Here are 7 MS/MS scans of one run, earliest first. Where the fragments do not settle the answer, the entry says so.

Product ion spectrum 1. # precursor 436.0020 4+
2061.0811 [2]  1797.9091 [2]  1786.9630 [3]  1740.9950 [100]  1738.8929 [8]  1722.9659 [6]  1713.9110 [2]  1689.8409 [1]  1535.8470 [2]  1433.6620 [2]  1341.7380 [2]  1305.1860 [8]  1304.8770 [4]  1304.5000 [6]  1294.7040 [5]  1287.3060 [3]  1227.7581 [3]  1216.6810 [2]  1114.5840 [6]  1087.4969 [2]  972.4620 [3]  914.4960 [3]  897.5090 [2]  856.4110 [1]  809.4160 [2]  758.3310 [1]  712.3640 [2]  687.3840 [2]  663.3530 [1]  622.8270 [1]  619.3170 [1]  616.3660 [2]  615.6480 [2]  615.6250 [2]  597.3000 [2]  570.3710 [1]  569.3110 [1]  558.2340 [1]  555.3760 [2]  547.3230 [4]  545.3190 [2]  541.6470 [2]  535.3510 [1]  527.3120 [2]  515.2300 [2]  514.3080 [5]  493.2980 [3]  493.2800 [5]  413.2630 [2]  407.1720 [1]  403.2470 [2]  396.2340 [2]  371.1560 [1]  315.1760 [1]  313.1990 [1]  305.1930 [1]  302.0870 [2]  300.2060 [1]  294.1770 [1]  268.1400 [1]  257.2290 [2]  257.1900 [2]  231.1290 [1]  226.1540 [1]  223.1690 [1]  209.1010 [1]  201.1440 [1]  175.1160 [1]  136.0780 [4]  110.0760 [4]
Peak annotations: 175.1160 y1, 545.3190 y4, 687.3840 y6, 914.4960 y8, 493.2800 y9++, 1114.5840 y10, 547.3230 y14+++, 514.3080 b4, 663.3530 b12++, 527.3120 y4-H2O, 897.5090 y8-NH3, 305.1930 b5-H2O++, 1740.9950 p
Possible peptides:
* TQRKLEAARAAEQLR (90%)
Calculated monoisotopic mass: 1739.9755 Da
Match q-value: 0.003

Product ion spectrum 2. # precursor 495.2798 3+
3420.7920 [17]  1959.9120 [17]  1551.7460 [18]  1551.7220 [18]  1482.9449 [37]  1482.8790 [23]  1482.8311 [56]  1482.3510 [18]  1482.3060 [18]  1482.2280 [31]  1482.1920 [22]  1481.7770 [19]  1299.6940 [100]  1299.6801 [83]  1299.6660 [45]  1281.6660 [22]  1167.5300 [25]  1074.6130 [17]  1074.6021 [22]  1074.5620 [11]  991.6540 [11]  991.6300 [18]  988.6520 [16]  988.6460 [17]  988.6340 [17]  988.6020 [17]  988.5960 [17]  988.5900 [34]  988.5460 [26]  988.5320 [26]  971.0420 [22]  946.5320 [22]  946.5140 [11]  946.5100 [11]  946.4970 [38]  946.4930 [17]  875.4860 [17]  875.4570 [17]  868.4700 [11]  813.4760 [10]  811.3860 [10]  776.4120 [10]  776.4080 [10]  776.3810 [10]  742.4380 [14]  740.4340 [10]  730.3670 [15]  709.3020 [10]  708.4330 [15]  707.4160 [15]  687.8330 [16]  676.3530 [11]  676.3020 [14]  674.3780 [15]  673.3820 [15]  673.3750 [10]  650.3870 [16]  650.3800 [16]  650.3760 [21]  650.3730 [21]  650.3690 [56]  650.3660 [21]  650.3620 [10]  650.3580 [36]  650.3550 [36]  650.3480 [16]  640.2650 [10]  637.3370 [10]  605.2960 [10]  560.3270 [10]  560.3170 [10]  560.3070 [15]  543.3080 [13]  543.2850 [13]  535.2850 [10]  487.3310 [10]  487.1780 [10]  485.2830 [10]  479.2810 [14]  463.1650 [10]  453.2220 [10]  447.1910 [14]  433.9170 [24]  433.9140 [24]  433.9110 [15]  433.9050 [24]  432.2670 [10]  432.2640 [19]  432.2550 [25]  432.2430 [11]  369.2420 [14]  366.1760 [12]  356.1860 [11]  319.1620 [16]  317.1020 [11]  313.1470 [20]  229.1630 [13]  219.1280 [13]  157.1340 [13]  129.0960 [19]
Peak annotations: 319.1620 y3, 432.2550 y4, 560.3170 y5, 776.3810 y7, 875.4570 y8, 946.4970 y9, 1074.6021 y10, 1299.6940 y12, 650.3550 y12++, 433.9050 y12+++, 708.4330 b7, 543.2850 y5-NH3, 1281.6660 y12-H2O, 157.1340 a2
Possible peptides:
* ALPQKAVSEQLSRG (98%)
Calculated monoisotopic mass: 1482.8154 Da
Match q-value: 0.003

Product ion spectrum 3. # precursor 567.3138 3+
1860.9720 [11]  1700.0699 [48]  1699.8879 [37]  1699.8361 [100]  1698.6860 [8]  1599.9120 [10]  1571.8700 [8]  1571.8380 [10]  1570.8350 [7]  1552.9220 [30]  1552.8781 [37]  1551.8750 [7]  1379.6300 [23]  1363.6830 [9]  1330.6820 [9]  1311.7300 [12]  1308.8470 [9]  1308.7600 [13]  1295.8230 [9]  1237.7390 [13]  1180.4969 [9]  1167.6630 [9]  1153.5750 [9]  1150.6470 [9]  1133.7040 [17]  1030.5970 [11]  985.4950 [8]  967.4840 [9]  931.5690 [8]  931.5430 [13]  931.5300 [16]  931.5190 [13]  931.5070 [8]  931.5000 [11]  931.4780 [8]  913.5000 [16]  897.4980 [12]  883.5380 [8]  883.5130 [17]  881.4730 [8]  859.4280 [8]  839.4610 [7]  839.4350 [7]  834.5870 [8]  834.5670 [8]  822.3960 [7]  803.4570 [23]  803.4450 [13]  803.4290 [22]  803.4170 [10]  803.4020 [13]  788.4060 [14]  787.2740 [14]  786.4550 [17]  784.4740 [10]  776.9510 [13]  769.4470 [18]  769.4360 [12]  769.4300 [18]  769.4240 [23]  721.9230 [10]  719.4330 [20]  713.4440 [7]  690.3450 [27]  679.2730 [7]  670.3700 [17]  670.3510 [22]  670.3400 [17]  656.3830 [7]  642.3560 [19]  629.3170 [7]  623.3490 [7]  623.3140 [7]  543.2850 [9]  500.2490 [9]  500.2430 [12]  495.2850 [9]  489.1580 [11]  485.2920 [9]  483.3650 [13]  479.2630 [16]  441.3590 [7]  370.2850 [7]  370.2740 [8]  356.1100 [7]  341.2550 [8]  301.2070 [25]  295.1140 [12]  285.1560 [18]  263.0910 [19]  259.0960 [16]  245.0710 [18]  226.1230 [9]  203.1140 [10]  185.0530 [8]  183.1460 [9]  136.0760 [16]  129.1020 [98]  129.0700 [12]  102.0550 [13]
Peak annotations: 263.0910 y2, 690.3450 y6, 803.4170 y7, 931.5070 y8, 1030.5970 y9, 721.9230 y13++, 1571.8700 y14, 786.4550 y14++, 129.0700 b2, 500.2490 b5, 670.3510 b7, 769.4240 b8, 897.4980 b9, 1237.7390 b12, 1308.7600 b13, 719.4330 b14++, 1552.8781 b15, 776.9510 b15++, 245.0710 y2-H2O, 913.5000 y8-H2O, 642.3560 a7, 285.1560 internal NGL, 341.2550 internal LVK, 370.2850 internal KIK, 102.0550 E immonium
Possible peptides:
* GAEKNGLVKIKVAEDE (99%)
Calculated monoisotopic mass: 1698.9152 Da
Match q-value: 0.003

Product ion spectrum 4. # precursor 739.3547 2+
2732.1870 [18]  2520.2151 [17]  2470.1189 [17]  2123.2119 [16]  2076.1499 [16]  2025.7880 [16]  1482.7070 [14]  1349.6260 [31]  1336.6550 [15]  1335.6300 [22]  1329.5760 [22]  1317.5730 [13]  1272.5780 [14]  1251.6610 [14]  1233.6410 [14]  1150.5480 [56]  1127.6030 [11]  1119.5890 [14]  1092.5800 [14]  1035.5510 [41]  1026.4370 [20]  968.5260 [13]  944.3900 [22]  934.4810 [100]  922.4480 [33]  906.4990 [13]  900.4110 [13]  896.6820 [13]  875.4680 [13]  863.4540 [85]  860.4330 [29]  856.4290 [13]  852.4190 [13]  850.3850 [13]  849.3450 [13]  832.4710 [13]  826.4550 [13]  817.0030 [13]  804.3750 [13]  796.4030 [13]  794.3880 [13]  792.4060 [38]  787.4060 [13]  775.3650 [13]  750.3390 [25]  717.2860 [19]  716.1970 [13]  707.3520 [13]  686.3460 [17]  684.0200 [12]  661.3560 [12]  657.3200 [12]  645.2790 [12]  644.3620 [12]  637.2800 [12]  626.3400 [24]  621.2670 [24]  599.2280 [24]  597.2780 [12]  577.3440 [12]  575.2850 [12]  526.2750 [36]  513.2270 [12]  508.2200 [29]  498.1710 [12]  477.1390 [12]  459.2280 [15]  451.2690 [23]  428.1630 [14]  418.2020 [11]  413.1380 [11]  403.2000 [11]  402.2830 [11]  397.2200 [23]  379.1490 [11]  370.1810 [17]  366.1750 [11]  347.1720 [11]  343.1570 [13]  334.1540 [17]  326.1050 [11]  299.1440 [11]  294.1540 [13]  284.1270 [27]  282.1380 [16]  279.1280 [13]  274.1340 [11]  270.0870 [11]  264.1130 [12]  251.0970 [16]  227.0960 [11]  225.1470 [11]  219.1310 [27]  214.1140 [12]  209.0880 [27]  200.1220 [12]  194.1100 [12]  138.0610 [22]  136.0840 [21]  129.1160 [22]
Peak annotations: 661.3560 y6, 792.4060 y7, 863.4540 y8, 934.4810 y9, 1035.5510 y10, 1150.5480 y11, 227.0960 b2, 775.3650 y7-NH3, 459.2280 y9-NH3++, 209.0880 b2-H2O, 1026.4370 b10-H2O, 1329.5760 b13-NH3, 129.1160 R immonium
Possible peptides:
* EPTDTAAMARTSNL (99%)
Calculated monoisotopic mass: 1476.6879 Da
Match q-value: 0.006

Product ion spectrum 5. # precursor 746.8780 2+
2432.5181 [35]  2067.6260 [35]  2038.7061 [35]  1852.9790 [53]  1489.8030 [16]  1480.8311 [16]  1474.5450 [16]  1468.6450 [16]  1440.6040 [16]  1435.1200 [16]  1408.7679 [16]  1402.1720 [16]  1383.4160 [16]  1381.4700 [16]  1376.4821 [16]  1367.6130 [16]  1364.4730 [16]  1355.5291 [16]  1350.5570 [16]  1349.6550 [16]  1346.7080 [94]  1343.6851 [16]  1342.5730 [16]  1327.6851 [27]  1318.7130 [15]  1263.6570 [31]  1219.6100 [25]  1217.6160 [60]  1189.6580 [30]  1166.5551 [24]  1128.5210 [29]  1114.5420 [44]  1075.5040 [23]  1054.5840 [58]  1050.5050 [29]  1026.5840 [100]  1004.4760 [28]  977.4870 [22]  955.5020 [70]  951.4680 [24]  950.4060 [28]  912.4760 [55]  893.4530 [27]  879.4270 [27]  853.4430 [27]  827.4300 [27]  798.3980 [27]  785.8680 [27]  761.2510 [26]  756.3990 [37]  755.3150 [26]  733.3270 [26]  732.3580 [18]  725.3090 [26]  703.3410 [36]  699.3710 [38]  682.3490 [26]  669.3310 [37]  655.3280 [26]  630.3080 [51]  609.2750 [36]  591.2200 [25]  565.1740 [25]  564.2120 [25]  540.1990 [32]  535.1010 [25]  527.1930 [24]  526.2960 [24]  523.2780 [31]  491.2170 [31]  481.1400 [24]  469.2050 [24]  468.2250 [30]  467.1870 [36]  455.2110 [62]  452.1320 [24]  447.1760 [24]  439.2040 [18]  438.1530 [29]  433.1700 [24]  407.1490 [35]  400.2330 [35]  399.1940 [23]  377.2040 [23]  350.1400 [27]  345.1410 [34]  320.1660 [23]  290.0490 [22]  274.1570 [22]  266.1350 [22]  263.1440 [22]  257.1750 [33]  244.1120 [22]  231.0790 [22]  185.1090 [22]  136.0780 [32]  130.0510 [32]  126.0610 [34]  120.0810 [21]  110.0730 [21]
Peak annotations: 1263.6570 y11, 699.3710 b6, 756.3990 b7, 827.4300 b8, 955.5020 b9, 1054.5840 b10, 1217.6160 b11, 130.0510 y1-NH3, 468.2250 b4-NH3, 682.3490 b6-NH3, 136.0780 Y immonium
Possible peptides:
* DNVRTIGAQVYEQ (99%)
Calculated monoisotopic mass: 1491.7318 Da
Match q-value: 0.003

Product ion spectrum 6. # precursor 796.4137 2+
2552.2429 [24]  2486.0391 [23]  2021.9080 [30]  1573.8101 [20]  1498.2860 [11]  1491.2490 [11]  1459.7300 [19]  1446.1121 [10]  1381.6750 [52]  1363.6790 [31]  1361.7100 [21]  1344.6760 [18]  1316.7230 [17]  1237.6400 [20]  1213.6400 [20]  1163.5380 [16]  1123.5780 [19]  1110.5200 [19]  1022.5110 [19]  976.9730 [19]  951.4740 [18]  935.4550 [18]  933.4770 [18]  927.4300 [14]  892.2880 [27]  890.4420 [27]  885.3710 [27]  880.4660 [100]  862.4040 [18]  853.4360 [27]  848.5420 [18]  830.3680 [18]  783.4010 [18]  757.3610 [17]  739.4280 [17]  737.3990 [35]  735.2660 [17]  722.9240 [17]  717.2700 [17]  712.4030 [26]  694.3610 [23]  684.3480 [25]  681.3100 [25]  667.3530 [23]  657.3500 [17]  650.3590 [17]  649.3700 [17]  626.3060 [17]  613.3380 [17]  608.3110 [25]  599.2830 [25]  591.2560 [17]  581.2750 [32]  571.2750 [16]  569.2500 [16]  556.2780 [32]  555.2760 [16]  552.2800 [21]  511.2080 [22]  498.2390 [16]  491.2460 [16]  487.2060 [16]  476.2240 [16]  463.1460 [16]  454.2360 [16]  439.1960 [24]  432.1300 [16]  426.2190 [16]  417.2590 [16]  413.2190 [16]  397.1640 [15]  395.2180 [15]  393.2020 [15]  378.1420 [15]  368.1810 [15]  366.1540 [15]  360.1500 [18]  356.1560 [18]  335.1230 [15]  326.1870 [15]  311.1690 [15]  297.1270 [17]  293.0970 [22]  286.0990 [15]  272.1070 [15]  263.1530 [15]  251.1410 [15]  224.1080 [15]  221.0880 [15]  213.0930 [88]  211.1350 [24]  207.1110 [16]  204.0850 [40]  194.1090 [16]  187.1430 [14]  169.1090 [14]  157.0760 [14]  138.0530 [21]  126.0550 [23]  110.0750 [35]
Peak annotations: 213.0930 y2, 326.1870 y3, 556.2780 y5, 684.3480 y6, 783.4010 y7, 880.4660 y8, 951.4740 y9, 1022.5110 y10, 1123.5780 y11, 1237.6400 y12, 1381.6750 y14, 933.4770 y9-H2O, 1363.6790 y14-H2O, 552.2800 b6-H2O, 694.3610 b8-H2O, 890.4420 b10-H2O, 1361.7100 b14-H2O, 356.1560 internal PGSN, 360.1500 internal GSNT, 454.2360 internal PVQE, 555.2760 internal PVQET
Possible peptides:
* LPGSNTAAPVQETLHG (99%)
Calculated monoisotopic mass: 1590.8002 Da
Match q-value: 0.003

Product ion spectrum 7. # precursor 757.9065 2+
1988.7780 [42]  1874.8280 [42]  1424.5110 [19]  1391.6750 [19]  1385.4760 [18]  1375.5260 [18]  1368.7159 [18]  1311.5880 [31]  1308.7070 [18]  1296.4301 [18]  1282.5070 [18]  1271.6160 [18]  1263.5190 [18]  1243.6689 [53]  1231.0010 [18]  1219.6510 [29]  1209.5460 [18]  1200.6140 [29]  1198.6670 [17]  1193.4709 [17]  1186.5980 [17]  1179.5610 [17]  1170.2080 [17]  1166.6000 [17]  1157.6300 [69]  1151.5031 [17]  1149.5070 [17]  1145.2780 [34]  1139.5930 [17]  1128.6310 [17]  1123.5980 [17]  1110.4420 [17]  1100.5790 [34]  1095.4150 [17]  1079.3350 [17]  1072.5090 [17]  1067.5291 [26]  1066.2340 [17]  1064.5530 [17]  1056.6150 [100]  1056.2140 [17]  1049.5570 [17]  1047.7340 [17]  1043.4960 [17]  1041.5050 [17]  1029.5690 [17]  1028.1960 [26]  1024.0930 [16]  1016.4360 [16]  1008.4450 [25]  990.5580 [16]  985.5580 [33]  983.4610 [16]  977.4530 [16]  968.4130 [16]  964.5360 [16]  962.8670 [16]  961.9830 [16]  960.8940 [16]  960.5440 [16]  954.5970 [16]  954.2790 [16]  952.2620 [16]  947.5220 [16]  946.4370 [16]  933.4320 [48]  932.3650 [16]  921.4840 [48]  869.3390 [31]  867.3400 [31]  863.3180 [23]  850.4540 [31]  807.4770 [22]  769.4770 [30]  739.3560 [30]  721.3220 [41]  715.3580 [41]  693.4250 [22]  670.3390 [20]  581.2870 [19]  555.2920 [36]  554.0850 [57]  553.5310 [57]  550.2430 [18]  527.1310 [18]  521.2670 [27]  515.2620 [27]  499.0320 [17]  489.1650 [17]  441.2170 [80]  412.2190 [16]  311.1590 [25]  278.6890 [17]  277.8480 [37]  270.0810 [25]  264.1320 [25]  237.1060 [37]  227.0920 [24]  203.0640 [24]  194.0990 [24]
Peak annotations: 769.4770 y7, 985.5580 y9, 1056.6150 y10, 1100.5790 b10, 1157.6300 b11, 1271.6160 b12, 1368.7159 b13, 441.2170 b4-H2O, 1139.5930 b11-H2O, 1243.6689 a12
Possible peptides:
* (-17.03)-QFVTATDVVRGNPK (70%)

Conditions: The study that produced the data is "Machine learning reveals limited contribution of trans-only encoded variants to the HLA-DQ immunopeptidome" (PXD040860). Species sampled: Homo sapiens. Experimental condition: run type: fraction series; strain: IHW09013; material: HLA-homozygous B lymphoblastoid cells; medium: RPMI with 15% fetal bovine serum and sodium pyruvate; extract: HLA-DQ-bound peptides (SPVL3 antibody affinity eluate); fraction: RP-HPLC fraction 18. The workflow contained no protease digestion step. Note that the instrument was TripleTOF 5600.